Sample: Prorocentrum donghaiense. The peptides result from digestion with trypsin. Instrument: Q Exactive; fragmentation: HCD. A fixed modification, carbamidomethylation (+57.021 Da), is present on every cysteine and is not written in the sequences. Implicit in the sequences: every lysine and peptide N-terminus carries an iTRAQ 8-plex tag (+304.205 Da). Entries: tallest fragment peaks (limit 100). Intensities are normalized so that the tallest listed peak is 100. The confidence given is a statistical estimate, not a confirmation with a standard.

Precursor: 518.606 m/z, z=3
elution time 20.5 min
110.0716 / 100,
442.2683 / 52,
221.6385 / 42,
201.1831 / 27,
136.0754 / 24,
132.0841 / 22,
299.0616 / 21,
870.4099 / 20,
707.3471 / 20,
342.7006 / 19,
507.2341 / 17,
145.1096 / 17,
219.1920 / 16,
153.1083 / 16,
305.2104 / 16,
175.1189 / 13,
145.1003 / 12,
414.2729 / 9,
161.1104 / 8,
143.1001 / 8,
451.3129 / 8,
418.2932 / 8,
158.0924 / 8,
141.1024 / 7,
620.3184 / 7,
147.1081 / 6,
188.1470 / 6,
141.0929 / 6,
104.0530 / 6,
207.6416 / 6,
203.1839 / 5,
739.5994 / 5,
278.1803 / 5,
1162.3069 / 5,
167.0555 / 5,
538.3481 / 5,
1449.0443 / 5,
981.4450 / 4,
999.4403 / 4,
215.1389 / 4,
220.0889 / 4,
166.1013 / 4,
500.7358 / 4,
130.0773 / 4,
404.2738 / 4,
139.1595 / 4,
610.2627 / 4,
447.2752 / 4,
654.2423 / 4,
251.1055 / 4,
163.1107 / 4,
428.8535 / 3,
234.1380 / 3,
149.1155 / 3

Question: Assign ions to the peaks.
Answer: 175.1189 is y1 +R; 507.2341 is y4 +ACT; 620.3184 is y5 +L; 707.3471 is y6 +S; 870.4099 is y7 +Y; 999.4403 is y8 +E; 442.2683 is b1 +H; 221.6385 is b1++; 278.1803 is b2++ +L; 342.7006 is b3++ +E; 158.0924 is y1-NH3; 981.4450 is y8-H2O; 414.2729 is a1; 110.0716 is Imm-H; 136.0754 is Imm-Y; 305.2104 is whole tag

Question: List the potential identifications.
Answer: HLEYSLACTR
Reliability: 99%